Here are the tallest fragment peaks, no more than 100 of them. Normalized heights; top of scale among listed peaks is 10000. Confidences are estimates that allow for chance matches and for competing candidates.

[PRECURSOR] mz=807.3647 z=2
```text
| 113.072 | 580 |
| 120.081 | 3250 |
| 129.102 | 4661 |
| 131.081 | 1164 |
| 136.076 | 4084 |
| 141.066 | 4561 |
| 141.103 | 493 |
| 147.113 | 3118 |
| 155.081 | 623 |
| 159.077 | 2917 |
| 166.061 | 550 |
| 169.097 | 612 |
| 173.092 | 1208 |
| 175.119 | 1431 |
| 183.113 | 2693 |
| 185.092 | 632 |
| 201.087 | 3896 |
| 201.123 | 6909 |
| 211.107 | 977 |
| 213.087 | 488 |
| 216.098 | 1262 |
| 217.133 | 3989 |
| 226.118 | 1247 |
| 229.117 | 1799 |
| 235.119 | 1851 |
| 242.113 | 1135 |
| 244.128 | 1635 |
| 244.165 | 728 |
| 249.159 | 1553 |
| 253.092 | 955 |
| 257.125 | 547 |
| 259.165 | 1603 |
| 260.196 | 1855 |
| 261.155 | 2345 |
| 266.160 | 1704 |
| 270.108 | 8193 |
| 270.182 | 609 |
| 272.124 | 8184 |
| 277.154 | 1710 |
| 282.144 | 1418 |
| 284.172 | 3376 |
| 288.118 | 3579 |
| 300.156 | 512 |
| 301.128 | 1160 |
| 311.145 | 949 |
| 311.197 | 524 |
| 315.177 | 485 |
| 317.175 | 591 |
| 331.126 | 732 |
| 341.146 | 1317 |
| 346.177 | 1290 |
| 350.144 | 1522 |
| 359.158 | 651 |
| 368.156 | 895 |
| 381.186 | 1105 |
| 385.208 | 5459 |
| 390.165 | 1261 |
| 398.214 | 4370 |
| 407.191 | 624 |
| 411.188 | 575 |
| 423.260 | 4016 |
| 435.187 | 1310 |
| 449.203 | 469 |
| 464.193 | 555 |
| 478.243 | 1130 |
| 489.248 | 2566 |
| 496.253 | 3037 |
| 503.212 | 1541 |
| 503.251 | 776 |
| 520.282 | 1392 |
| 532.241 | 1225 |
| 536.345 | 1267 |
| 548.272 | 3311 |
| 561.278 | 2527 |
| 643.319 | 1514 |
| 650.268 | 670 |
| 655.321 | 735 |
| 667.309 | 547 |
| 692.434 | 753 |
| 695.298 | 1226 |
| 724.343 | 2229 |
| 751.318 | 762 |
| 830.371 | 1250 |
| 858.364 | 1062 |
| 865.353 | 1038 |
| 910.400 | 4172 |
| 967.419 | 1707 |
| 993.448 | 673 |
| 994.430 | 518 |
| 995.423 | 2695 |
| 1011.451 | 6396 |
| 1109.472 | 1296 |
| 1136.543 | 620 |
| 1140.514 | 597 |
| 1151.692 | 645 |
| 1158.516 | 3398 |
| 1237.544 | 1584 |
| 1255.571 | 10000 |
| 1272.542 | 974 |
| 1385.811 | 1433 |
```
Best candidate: GTEAPFTGEYYHNK
Estimated probability: 99%
Close rivals: none found
Modifications: none; Matched intensity: 43%; Backbone bonds with an ion: 11 of 13; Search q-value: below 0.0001; Source protein: Peptide-methionine (R)-S-oxide reductase (A0A3Q0KSP6); Location: 43-56; Taxon: Schistosoma mansoni; Order not fixed by the main ion series: G1-T2, G8-E9
Peak assignments:
- imm. F, 120.081
- y1-H2O, 129.102
- a2, 131.081
- imm. Y, 136.076
- b2-H2O, 141.066
- y1, 147.113
- b2, 159.077
- y2-NH3, 244.128
- y2, 261.155
- b3-H2O, 270.108
- b3, 288.118
- b4-H2O, 341.146
- int PFT, 346.177
- b4, 359.158
- y3-NH3, 381.186
- y3, 398.214
- int FTGE, 435.187
- int YYH, 464.193
- int PFTGE, 532.241
- y4, 561.278
- int PFTGEY, 695.298
- y5, 724.343
- y7, 910.400
- y8-H2O, 993.448
- y8-NH3, 994.430
- y8, 1011.451
- y9-H2O, 1140.514
- y9, 1158.516
- y10, 1255.571
Probably co-isolated: EVAEYSQDTKDEEQQFPDHK, 3+, precursor 808.36. Ions: b2 229.117, y2 284.172, b3 300.156, y4 496.253, y5 643.319, y10 1272.542

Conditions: The sample comes from Schistosoma mansoni. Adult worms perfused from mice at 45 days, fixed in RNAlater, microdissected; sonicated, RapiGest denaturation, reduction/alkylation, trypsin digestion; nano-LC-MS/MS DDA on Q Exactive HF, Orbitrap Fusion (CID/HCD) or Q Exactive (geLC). Sample details: material: male head; time: adult, 45 days after mouse infection; sex: male. Peptides were generated by digestion with trypsin.